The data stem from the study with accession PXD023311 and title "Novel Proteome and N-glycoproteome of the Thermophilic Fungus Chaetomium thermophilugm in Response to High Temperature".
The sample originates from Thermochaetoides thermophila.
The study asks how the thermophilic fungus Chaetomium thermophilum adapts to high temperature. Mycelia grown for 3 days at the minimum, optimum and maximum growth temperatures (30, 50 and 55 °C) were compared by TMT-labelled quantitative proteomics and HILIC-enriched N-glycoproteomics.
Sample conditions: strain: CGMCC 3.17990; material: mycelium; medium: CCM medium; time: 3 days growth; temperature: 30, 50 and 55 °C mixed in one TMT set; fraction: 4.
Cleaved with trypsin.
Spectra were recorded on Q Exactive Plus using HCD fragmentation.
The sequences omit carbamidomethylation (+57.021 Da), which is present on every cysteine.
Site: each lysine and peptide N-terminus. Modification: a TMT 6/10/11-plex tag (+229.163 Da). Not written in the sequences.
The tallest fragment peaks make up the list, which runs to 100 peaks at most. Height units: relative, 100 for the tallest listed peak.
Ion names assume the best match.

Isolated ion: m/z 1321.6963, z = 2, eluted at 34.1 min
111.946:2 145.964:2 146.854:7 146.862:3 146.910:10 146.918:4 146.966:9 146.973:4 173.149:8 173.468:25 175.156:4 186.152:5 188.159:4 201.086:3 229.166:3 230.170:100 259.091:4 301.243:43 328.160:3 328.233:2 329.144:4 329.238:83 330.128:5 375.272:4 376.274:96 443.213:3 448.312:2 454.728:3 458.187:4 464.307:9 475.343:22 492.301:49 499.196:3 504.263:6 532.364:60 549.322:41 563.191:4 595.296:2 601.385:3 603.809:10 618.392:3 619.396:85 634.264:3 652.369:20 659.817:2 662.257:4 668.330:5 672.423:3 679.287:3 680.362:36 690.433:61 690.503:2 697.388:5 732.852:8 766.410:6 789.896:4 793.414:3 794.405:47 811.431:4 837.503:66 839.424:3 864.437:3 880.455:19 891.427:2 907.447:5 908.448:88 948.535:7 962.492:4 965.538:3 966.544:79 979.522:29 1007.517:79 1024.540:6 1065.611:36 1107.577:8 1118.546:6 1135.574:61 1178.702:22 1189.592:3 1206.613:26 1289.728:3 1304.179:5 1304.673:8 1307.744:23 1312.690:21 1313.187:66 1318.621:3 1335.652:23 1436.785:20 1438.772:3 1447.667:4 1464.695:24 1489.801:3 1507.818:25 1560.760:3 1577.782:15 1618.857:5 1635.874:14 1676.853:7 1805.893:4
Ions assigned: y1 376.274 | y2 475.343 | y3 532.364 | y4 619.396 | y5 690.433 | y6 837.503 | y7 966.544 | y8 1065.611 | y9 1178.702 | y10 1307.744 | y11 1436.785 | y12 1507.818 | y13 1635.874 | b1 329.238 | b2 492.301 | b3 549.322 | b4 680.362 | b5 794.405 | b6 908.448 | b7 1007.517 | b8 1135.574 | b9 1206.613 | b10 1335.652 | b11 1464.695 | b12 1577.782 | b13 1676.853 | b14 1805.893 | y4-H2O 601.385 | y5-H2O 672.423 | y7-H2O 948.535 | y10-H2O 1289.728 | y12-H2O 1489.801 | y13-NH3 1618.857 | b6-NH3 891.427 | b8-NH3 1118.546 | b9-NH3 1189.592 | b10-NH3 1318.621 | b11-NH3 1447.667 | b12-NH3 1560.760 | a1 301.243 | a2 464.307 | a4 652.369 | a5 766.410 | a6 880.455 | a7 979.522 | a8 1107.577 | precursor-H2O^2 1312.690 | precursor-NH3^2 1313.187 | AE internal 201.086 | EE internal 259.091 | NNV internal 328.160 | QAE internal 329.144 | AEE internal 330.128 | AEEL internal 443.213 | QAEE internal 458.187 | cleaved tag 230.170
Candidate peptides:
* VYGMNNVQAEELVEFASGVK	high, 99%
Mods: only the fixed ones; Chemical formula: C112[13C]8H190N26[15N]2O36S; Precursor mass error: -1.8 ppm; From protein: ATP synthase subunit alpha (CTHT_0073120, G0SHR7); Protein's organism: Chaetomium thermophilum; Measured neutral mass: 2641.378 Da